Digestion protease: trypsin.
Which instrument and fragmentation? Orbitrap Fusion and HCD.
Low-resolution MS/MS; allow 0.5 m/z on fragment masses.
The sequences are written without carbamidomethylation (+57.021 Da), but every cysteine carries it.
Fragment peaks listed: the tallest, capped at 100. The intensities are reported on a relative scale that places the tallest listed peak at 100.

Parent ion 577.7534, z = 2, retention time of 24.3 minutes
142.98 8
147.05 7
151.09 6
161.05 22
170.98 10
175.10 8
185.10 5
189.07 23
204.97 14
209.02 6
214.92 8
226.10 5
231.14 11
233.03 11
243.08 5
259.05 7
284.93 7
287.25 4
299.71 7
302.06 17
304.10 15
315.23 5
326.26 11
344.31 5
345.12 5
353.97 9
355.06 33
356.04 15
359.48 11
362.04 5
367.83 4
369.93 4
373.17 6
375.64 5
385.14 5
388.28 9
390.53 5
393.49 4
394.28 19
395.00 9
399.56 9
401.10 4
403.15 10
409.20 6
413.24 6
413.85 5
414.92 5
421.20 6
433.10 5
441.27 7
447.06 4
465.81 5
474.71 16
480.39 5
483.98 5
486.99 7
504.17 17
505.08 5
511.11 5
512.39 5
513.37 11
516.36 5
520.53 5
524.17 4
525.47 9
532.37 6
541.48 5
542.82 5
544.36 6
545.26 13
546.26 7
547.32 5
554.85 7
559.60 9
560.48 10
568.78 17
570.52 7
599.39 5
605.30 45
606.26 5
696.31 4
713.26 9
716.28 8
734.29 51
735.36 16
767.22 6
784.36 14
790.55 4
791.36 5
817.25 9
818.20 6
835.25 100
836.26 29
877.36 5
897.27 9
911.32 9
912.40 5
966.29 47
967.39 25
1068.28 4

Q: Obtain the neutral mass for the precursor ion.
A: The value is 1153.492 Da, the product of (m/z − 1.00728) and 2.

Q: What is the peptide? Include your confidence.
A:
* STMTETAEER: very strong

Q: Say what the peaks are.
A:
m/z 161.05: a2
m/z 170.98: b2-H2O
m/z 175.10: y1
m/z 189.07: b2
m/z 302.06: b3-H2O
m/z 304.10: y2
m/z 403.15: b4-H2O
m/z 421.20: b4
m/z 433.10: y3
m/z 504.17: y4
m/z 505.08: y4+i
m/z 568.78: p-H2O²⁺
m/z 605.30: y5
m/z 606.26: y5+i
m/z 716.28: y6-H2O
m/z 734.29: y6
m/z 735.36: y6+i
m/z 835.25: y7
m/z 836.26: y7+i
m/z 966.29: y8
m/z 967.39: y8+i